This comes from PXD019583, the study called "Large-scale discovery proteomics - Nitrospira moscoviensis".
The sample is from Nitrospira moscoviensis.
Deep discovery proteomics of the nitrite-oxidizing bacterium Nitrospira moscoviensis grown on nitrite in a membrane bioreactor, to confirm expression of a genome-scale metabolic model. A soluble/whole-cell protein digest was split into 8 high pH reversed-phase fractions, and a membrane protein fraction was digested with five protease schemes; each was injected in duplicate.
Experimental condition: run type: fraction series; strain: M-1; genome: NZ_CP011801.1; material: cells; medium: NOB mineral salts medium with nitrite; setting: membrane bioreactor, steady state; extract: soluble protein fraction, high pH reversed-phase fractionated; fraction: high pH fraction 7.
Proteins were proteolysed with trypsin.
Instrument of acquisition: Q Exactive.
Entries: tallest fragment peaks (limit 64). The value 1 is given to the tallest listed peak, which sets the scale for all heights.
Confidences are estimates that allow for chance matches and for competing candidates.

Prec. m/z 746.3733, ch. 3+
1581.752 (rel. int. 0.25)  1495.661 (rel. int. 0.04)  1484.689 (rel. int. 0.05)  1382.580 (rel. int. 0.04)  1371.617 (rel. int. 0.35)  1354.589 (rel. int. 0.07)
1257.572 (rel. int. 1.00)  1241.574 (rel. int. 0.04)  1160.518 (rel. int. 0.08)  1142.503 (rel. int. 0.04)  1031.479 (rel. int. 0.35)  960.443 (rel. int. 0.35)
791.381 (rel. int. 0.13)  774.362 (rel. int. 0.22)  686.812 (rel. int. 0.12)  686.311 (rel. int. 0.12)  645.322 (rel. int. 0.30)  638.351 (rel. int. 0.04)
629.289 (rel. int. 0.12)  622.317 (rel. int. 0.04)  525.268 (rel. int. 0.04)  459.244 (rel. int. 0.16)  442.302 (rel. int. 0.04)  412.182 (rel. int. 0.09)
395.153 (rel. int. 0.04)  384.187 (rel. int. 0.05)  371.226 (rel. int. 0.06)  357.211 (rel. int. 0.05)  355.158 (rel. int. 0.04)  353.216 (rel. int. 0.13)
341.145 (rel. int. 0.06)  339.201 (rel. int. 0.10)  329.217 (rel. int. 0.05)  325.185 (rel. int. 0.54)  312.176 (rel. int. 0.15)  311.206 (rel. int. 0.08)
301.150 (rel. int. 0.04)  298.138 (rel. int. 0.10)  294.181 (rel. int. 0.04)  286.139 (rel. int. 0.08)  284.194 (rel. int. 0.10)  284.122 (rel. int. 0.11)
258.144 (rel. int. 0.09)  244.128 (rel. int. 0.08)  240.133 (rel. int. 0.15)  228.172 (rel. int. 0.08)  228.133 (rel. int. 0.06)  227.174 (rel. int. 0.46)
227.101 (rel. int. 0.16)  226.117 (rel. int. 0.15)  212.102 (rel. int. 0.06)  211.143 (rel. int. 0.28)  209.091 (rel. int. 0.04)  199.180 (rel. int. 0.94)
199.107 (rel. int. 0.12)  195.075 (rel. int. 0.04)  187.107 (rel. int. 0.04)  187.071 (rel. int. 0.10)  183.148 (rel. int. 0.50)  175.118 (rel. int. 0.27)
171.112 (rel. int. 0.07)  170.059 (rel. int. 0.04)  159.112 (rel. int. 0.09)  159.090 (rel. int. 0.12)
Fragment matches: 1257.572 y9+, 199.180 a2+, 325.185 int. PIN, 183.148 int. PI-CO, 227.174 b2+, 1031.479 y7+, 1371.617 y10+, 960.443 y6+, 645.322 y4+, 211.143 int. PI, 175.118 y1+, 1581.752 y12+, 774.362 y5+, 459.244 y3+, 227.101 int. EP, 240.133 int. LGS-H2O, 226.117 int. GSV-H2O, 312.176 y2+, 791.381 y12++, 353.216 b4-H2O+, 629.289 y9++, 686.812 y10++ M+1, 159.090 immonium W, 686.311 y10++, 199.107 int. EP-CO, 284.122 int. GEP, 284.194 b3+, 187.071 int. GE, 298.138 int. PEA, 258.144 int. LGS, 159.112 int. SV-CO, 412.182 int. NPEA, 1160.518 y8+, 286.139 int. VGE, 244.128 int. GSV, 1354.589 y10-NH3+, 171.112 int. LG, 341.145 int. NPE, 371.226 b4+, 228.133 int. IN, 212.102 int. NP, 357.211 int. LGSV, 1484.689 y11+, 187.107 int. SV, 301.150 int. GSVG, 209.091 int. EP-H2O, 638.351 b7-H2O+, 622.317 int. PINPEA, 1142.503 y8-H2O+
Rank 1: ILGSVGEPINPEAWEWFHR
How sure: 99%
PTMs: none; Formula: C105H149N27O28; Precursor error: -3.8 ppm; Intensity explained: 92%; Protein: Acetate--CoA ligase (acsA, A0A0K2GF43); Order taken from the database: V5-E7